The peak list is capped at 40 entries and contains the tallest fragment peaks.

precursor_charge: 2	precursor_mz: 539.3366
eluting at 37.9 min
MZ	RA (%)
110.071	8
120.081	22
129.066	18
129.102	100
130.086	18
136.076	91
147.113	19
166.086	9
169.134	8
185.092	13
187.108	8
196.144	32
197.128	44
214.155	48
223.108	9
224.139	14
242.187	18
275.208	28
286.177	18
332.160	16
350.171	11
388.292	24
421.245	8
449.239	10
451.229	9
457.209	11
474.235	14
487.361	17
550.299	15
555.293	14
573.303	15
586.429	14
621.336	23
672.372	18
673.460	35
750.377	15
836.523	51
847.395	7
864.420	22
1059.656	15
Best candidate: QIYSVVLKK
Confidence: 0.99
Chemical formula: C51H88N12O13; Theoretical neutral mass: 1076.6594 Da; Matched intensity: 66%; Cleavages seen: 7 of 8; From protein: Interferon-induced GTP-binding protein Mx2 (MX2, P20592); Protein positions: 583-591; Taxon: Homo sapiens; Measured neutral mass: 1076.659 Da; Order taken from the database: Q1-I2
Fragment matches:
y1	147.113
y2	275.208
y3	388.292
y4	487.361
y5	586.429
y6	673.460
y7	836.523
y1-18	129.102
y1-17	130.086
b2-18	224.139
b4-18	474.235
b5-18	573.303
b6-18	672.372
a2	214.155
internal SV	187.108
internal LK	242.187
internal SVV	286.177
internal YSV-18	332.160
internal YSV	350.171
internal YSVV	449.239
imm. Y	136.076

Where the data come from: Material from Homo sapiens was analysed. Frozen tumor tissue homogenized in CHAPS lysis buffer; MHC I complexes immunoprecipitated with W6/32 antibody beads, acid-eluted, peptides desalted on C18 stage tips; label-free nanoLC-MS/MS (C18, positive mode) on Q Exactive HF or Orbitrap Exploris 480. Conditions of this sample: material: lung tumor tissue; clinical group: non-small cell lung carcinoma; extract: MHC class I immunoprecipitation (W6/32), eluted peptides. Note that the peptides were measured with no protease digestion.